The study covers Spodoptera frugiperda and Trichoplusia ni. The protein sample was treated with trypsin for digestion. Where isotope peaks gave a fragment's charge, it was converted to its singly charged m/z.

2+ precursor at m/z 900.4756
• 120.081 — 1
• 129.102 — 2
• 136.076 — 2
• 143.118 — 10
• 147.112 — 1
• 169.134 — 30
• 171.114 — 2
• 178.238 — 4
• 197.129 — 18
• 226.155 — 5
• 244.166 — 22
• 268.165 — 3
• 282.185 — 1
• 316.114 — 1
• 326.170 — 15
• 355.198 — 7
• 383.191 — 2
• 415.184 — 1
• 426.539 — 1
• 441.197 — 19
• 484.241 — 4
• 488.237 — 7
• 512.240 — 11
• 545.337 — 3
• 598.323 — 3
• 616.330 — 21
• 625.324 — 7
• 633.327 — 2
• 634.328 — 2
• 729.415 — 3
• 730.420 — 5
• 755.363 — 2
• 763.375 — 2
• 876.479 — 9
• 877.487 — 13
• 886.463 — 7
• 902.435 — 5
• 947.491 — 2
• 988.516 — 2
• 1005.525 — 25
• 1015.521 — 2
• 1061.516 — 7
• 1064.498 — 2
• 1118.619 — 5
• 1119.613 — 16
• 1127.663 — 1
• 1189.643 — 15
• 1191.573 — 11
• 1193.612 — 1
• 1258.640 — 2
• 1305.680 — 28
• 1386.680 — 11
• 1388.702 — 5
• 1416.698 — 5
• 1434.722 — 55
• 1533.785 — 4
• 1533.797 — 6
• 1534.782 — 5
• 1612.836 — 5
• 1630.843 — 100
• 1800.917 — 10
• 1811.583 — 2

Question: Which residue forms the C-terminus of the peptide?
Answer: Lysine, symbol K.

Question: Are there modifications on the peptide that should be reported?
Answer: No, there is none to report.

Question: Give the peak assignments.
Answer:
m/z 1005.525: y8
m/z 244.166: y2
m/z 616.330: y5
m/z 441.197: PVED internal
m/z 1189.643: y10
m/z 326.170: PVE internal
m/z 143.118: a2
m/z 876.479: y7
m/z 488.237: y4
m/z 625.324: PVEDAL internal
m/z 355.198: y3-H2O
m/z 1612.836: y14-NH3
m/z 1118.619: y9
m/z 226.155: y2-H2O
m/z 1416.698: y12-NH3
m/z 598.323: y5-H2O
m/z 268.165: b3
m/z 729.415: y6
m/z 129.102: y1-H2O
m/z 171.114: b2
m/z 988.516: y8-NH3
m/z 120.081: imm. F
m/z 316.114: EDA internal
m/z 415.184: VEDA internal
m/z 147.112: y1

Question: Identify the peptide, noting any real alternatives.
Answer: GIPVEDALEFIKDEPK [99%]

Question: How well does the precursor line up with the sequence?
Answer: With a calculated m/z of 900.4749, the error comes to +0.8 ppm.